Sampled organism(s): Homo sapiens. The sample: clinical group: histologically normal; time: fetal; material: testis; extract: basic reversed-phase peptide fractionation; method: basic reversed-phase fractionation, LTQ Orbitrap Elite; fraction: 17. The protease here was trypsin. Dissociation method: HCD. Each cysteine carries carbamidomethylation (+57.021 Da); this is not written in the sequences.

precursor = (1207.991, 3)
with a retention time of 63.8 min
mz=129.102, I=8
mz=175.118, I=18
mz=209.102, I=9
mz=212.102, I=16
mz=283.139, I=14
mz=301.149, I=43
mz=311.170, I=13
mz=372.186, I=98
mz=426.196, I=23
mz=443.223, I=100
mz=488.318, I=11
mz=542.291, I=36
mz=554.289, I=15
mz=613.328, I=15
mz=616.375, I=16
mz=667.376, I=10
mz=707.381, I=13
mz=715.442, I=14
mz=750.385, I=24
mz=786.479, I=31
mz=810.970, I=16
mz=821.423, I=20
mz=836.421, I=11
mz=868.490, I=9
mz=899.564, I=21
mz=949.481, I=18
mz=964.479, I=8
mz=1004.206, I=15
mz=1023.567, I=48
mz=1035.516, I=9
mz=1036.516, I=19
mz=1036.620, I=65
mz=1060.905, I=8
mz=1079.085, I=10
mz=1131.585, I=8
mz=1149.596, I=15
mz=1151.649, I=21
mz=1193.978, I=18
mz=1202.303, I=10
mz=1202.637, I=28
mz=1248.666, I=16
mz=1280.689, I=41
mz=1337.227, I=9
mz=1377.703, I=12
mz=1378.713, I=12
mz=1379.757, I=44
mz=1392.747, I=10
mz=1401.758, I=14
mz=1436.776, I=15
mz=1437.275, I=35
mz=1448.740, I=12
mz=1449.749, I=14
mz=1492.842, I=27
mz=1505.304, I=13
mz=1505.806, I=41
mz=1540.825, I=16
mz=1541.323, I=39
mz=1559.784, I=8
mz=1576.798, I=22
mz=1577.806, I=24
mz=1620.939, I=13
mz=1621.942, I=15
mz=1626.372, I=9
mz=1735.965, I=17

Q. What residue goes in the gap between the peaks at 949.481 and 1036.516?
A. The peaks are 87.035 apart, matching serine (S) with residue mass 87.032.

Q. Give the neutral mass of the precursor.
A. Applying (m/z − 1.00728) × 3 yields 3620.951 Da.

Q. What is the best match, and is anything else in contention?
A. (carb)-GSLAAVAHAQSLVEAQPNVDKLVEDHLAVQSLIR
Certainty: confident

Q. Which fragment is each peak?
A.
* 443.22 = b5
* 372.19 = b4
* 1036.62 = y9
* 1023.57 = y18(2+)
* 1379.76 = y12
* 301.15 = b3
* 1280.69 = y11
* 1505.81 = y27(2+) iso1
* 1541.32 = y28(2+) iso1
* 542.29 = b6
* 1437.28 = y26(2+) iso1
* 786.48 = y7
* 1202.64 = precursor-NH3(3+) iso1
* 1492.84 = y13
* 1577.81 = b16 iso1
* 750.39 = b8
* 426.20 = internal EAQP
* 1576.80 = b16
* 1151.65 = y10
* 899.56 = y8
* 821.42 = b9
* 1036.52 = b11
* 175.12 = y1
* 949.48 = b10
* 1735.97 = y15
* 810.97 = y14(2+)
* 1540.83 = y28(2+)
* 1248.67 = b13
* 212.10 = internal PN
* 616.38 = y5
* 554.29 = internal PNVDK
* 1149.60 = b12
* 1436.78 = y26(2+)
* 1621.94 = y14 iso1
* 613.33 = b7
* 283.14 = b3-H2O
* 1449.75 = b15 iso1
* 715.44 = y6
* 1620.94 = y14
* 1505.30 = y27(2+)
* 311.17 = internal PNV
* 1378.71 = b14 iso1
* 1377.70 = b14
* 1448.74 = b15
* 488.32 = y4
* 1392.75 = y25-NH3(2+)
* 1202.30 = precursor-NH3(3+)
* 1079.09 = y19-NH3(2+)
* 667.38 = internal PNVDKL
* 209.10 = internal AH
* 868.49 = y15(2+)
* 1337.23 = y24(2+)
* 1131.59 = b12-H2O
* 1559.78 = b16-NH3

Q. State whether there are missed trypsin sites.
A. Missed cleavages: 1; C-terminal to K21.

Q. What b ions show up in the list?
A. b3, b4, b5, b6, b7, b8, b9, b10, b11, b12, b13, b14, b15 and b16.